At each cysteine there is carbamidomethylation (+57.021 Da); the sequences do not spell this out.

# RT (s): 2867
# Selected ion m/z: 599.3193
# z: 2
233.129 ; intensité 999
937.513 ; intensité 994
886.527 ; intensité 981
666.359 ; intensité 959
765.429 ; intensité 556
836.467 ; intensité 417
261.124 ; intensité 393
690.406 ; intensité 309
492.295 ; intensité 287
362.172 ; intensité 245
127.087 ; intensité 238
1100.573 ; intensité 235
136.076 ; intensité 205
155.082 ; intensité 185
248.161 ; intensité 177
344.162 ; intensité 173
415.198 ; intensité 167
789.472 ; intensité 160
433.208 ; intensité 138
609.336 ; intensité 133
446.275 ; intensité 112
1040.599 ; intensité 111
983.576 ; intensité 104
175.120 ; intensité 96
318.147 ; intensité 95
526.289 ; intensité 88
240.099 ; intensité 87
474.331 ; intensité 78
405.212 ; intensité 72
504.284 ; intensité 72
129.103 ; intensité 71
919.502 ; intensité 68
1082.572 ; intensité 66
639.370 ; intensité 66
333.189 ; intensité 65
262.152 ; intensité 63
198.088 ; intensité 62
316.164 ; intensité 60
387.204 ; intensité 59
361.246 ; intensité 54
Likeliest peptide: PYTAVGYLASR
Chance of being right: 0.99
Alternative assignments: none close
PTMs: none
Elemental formula: C55H84N14O16
Error: +4.2 ppm
Explained intensity: 65%
Bonds covered: 10 of 10
Source protein: Guanine nucleotide-binding protein-like 1 (GNL1, P36915)
Residues: 440-450
Species: Homo sapiens
Neutral mass: 1196.624 Da
Peak annotations: y1 (175.120) | y2 (262.152) | y3 (333.189) | y4 (446.275) | y5 (609.336) | y6 (666.359) | y7 (765.429) | y8 (836.467) | y9 (937.513) | y10 (1100.573) | b2 (261.124) | b3 (362.172) | b4 (433.208) | y3-NH3 (316.164) | y9-H2O (919.502) | y10-H2O (1082.572) | b3-H2O (344.162) | b4-H2O (415.198) | a2 (233.129) | a4 (405.212) | immonium Y (136.076)

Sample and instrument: The sample was prepared from Homo sapiens. The fragments were produced by HCD.